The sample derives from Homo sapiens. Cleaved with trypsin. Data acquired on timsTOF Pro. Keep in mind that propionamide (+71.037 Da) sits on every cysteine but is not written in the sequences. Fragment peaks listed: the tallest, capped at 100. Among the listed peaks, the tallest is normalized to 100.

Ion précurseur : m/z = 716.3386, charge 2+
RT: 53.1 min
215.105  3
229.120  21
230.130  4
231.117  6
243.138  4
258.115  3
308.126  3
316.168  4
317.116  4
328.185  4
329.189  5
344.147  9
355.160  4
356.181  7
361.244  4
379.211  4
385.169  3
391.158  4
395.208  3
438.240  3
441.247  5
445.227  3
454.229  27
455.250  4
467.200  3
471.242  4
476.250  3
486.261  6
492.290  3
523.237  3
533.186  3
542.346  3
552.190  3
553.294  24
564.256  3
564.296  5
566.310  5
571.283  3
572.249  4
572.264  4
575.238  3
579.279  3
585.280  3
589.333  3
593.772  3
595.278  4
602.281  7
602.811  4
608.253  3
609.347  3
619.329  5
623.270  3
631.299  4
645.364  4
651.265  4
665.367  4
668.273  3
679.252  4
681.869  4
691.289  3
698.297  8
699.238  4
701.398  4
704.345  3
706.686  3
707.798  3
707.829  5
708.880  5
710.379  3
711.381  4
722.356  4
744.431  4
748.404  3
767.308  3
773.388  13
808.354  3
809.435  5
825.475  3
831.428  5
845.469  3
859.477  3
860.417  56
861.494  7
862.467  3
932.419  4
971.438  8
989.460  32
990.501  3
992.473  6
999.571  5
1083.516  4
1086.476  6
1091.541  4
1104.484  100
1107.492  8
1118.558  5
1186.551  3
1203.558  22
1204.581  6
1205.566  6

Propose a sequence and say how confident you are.
* DLVDESGYVSGYK, very strong

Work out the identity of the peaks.
int(VD) = 215.105, b2 = 229.120, int(SGY) = 308.126, b3 = 328.185, int(VDE) = 344.147, y4 = 454.229, y5 = 553.294, b5 = 572.264, y11-NH3(2+) = 593.772, y11(2+) = 602.281, b7-H2O = 698.297, p-NH3(2+) = 707.829, y7 = 773.388, y8 = 860.417, y9-H2O = 971.438, y9 = 989.460, y10-H2O = 1086.476, y10 = 1104.484, y11 = 1203.558

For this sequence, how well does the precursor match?
The m/z should be 716.3355 in theory, so the error is +4.3 ppm.

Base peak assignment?
m/z: 1104.484 | Ion: y10 | Description: the last 10 residues (DESGYVSGYK), charge 1+

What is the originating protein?
Tubulin polymerization-promoting protein (TPPP, O94811), residues 194 to 206.